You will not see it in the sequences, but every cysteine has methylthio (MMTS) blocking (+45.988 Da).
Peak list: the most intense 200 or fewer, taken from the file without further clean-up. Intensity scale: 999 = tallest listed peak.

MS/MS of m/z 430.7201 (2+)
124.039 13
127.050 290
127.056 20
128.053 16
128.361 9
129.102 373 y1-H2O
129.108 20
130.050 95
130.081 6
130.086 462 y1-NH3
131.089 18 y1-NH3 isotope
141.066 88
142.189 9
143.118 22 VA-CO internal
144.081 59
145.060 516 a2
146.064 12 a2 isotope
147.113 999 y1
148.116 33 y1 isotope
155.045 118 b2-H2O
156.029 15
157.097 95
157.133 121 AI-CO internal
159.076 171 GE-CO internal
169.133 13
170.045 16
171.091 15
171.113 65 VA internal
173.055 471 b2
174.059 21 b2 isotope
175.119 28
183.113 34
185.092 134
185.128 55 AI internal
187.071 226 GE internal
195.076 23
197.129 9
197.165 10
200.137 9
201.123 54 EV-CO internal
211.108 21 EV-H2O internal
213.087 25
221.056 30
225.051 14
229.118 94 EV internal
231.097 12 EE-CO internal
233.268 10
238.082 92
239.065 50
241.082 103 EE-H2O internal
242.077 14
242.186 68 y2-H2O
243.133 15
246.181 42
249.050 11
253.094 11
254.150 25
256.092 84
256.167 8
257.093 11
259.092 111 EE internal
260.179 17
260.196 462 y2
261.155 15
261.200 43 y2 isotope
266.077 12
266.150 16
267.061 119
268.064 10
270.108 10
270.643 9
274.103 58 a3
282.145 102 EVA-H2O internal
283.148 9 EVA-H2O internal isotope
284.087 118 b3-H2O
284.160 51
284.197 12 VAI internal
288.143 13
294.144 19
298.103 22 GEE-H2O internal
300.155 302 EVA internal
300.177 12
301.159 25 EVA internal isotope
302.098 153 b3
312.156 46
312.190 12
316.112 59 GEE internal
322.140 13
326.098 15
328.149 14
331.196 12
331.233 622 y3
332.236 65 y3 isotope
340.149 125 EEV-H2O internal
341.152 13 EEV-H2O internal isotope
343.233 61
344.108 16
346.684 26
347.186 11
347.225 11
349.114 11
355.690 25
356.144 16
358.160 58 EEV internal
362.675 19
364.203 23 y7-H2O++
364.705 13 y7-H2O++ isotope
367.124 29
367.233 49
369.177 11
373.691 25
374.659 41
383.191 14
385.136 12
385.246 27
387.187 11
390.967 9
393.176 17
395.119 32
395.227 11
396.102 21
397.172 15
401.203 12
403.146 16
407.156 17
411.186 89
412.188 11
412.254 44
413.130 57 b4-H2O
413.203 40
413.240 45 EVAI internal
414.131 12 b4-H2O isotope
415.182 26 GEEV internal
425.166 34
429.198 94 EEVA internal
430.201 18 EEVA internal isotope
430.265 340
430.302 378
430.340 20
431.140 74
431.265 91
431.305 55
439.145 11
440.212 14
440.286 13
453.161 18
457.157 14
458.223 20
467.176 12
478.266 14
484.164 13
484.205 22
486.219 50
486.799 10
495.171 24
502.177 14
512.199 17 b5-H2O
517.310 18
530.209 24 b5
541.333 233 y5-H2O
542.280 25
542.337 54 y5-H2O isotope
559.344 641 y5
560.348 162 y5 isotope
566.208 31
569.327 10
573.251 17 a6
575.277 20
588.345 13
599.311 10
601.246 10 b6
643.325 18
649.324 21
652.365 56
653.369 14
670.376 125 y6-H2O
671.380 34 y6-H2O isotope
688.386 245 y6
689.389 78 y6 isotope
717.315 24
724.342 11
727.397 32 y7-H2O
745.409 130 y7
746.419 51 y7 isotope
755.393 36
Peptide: DGEEVAIK
Certainty: 0.99
Competing matches: none close
PTMs: none | Molecular formula: C36H61N9O15 | Monoisotopic mass: 859.4287 Da | Precursor error: -3.6 ppm | Matched intensity: 67% | Bond coverage: 6 of 7 | Neutral mass: 859.426 Da | Stretches of unproven order: E4-V5

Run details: The sample originates from Marchantia polymorpha. Enzymatic digestion was performed using trypsin. Fragmentation: HCD; instrument: Orbitrap Exploris 480.